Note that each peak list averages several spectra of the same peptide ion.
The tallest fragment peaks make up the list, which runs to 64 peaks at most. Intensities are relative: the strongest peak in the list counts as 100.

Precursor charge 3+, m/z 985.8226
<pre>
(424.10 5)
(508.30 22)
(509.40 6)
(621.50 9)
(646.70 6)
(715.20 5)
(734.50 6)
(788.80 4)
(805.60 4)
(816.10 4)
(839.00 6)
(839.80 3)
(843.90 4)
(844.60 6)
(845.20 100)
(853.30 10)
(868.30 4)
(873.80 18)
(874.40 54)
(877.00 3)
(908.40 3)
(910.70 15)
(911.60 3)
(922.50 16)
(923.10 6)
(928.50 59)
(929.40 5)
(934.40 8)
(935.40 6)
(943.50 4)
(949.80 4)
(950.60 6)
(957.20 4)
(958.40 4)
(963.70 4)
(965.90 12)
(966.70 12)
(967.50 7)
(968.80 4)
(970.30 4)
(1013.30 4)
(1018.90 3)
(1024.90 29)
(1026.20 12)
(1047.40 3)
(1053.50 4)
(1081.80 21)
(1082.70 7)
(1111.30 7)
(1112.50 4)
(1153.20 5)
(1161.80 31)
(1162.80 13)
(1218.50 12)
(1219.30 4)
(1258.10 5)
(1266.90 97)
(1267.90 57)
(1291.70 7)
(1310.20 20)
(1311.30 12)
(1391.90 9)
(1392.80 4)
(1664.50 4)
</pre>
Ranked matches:
1. [+42.0106]-MYSPLC[+57.0215]LTQDEFHPFIEALLPHVR (confidence 99%)
Chemical formula: C136H203N33O37S2
Peak labels: b3 (424.10); y4 (508.30); y4 13C (509.40); y5 (621.50); y6 (734.50); y7 (805.60); y21³⁺ (845.20); y14²⁺ (853.30); y22³⁺ (873.80); y15²⁺ (910.70); y23³⁺ (928.50); y8 (934.40); y8 13C (935.40); y16-H2O²⁺ or y16-NH3²⁺ (965.90); y17²⁺ (1024.90); y18²⁺ (1081.80); y19²⁺ (1161.80); y20²⁺ (1218.50); y21²⁺ (1266.90); y11 (1291.70); y22²⁺ (1310.20); y23²⁺ (1391.90); b13 (1664.50)

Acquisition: Sample from Rattus norvegicus. The method of fragmentation was CID. Fragment tolerance: 0.5 m/z.